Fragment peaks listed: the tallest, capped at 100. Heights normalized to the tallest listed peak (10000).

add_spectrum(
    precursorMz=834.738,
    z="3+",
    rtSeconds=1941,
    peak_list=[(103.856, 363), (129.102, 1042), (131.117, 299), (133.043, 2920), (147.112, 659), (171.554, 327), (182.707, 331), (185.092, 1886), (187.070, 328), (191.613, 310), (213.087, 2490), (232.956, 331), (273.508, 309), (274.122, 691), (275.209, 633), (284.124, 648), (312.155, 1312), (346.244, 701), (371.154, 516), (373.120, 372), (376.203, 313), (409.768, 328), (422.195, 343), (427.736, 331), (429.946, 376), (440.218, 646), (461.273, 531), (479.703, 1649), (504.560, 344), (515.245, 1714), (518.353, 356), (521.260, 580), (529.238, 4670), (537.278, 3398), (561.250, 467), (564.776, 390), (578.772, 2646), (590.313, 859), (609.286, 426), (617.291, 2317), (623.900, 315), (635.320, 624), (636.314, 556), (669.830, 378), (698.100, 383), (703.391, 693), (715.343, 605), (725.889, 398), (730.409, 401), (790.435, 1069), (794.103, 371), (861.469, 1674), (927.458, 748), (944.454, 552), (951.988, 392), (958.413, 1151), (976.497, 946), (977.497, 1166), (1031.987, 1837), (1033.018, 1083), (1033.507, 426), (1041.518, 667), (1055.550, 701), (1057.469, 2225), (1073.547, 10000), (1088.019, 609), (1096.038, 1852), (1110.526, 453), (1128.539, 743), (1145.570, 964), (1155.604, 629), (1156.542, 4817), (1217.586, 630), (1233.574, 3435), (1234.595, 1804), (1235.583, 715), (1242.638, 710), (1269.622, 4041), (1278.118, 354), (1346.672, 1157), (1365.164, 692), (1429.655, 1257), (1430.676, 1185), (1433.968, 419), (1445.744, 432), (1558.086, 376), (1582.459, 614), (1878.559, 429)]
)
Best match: DPVQC[Carbamidomethyl]SRDVVIC[Carbamidomethyl]PDASLEDAKK
Est. probability: 99%
Modified residues: carbamidomethylation on C5 and carbamidomethylation on C12; Formula: C103H172N30O38S2; Calculated monoisotopic mass: 2501.1890 Da; Explained intensity: 75%; Cleavages seen: 19 of 21; Taxon: Homo sapiens; Stretches of unproven order: D1-P2, S6-R7
Fragment annotation:
147.112 → y1
275.209 → y2
346.244 → y3
461.273 → y4
590.313 → y5
703.391 → y6
790.435 → y7
861.469 → y8
976.497 → y9
1073.547 → y10
537.278 → y10++
1233.574 → y11
617.291 → y11++
1346.672 → y12
1445.744 → y13
951.988 → y17++
1031.987 → y18++
1096.038 → y19++
1145.570 → y20++
213.087 → b2
312.155 → b3
440.218 → b4
422.195 → b7++
958.413 → b8
479.703 → b8++
1057.469 → b9
529.238 → b9++
1156.542 → b10
578.772 → b10++
1269.622 → b11
635.320 → b11++
1429.655 → b12
715.343 → b12++
129.102 → y1-H2O
1055.550 → y10-H2O
185.092 → a2
187.070 → internal DA
274.122 → internal IC[Carbamidomethyl]
284.124 → internal PDA
371.154 → internal PDAS
373.120 → internal C[Carbamidomethyl]PD
133.043 → immonium C(cam)
977.497 → y9 isotope

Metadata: The sample was obtained from Homo sapiens. Protein digestion was performed with trypsin. The peptide ions were fragmented by HCD.